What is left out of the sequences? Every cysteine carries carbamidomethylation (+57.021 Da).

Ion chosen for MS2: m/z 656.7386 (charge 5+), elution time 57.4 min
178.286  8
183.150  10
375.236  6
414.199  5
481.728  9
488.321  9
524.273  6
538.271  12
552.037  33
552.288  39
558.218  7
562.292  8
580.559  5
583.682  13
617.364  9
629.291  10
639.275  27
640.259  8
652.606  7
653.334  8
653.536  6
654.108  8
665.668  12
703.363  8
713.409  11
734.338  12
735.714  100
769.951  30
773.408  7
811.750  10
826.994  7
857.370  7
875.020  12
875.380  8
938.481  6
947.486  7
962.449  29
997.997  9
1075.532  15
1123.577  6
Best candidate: LKN(deam)DFDLDLPIAEWLDKEPELHEETLR (85%)
Modifications: deamidation on N3; Formula: C148H227N35O49; Monoisotopic mass: 3278.6347 Da; Explained intensity: 45%; Protein: Protein translocase subunit SecA (secA, Q8X996); Protein's organism: Escherichia coli; Order taken from the database: L1-D6, A12-E18, P19-R27
Assignments: y9 (1123.577); y9(2+) (562.292); y16(2+) (997.997); y16(3+) (665.668); y17(3+) (703.363); y18(3+) (735.714); y19(3+) (773.408); y20(3+) (811.750); b6 (734.338); b8 (962.449); b8(2+) (481.728); b9 (1075.532); b9(2+) (538.271); precursor-NH3(5+) (653.334); precursor-NH3(5+) M+1 (653.536)

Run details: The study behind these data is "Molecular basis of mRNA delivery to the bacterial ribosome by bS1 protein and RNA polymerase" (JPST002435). The sample is from Escherichia coli. Recorded for this sample: fraction: peptide SEC fraction 6. The protease used was trypsin. Setup: Orbitrap Fusion Lumos, HCD.